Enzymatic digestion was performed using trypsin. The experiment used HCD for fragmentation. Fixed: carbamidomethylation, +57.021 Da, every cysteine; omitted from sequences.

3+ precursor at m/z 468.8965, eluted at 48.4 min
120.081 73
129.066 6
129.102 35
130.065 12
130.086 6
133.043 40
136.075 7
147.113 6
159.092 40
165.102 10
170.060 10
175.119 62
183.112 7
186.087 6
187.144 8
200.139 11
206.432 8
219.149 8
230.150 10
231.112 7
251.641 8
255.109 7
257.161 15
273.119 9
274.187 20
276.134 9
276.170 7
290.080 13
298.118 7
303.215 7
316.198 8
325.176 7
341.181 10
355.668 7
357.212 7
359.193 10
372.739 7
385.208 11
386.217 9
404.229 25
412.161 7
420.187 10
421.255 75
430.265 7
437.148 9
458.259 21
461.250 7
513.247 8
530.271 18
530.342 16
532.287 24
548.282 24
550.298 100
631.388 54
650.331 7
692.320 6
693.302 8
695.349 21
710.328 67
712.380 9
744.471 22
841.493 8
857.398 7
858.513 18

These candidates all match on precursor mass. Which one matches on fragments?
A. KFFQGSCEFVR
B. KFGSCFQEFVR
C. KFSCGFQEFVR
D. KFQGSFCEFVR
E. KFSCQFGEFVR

Answer D: KFQGSFCEFVR. Matched b and y ions: 8 for A, 5 for B, 5 for C, 12 for D and 5 for E.

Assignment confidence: 99%
Annotation: 120.08 Imm-F, 133.04 Imm-C(cam), 175.12 y1+, 186.09 internal QG, 255.11 internal QGS-H2O, 257.16 y2-NH3+, 273.12 internal QGS, 274.19 y2+, 276.13 internal FQ, 276.17 b2+, 290.08 internal CE, 355.67 y5++, 386.22 b3-H2O+, 404.23 b3+, 420.19 internal FQGS, 421.26 y3+, 437.15 internal FCE, 461.25 b4+, 530.27 b5-H2O+, 532.29 y4-H2O+, 548.28 b5+, 550.30 y4+, 692.32 y5-H2O+, 693.30 y5-NH3+, 695.35 b6+, 710.33 y5+, 857.40 y6+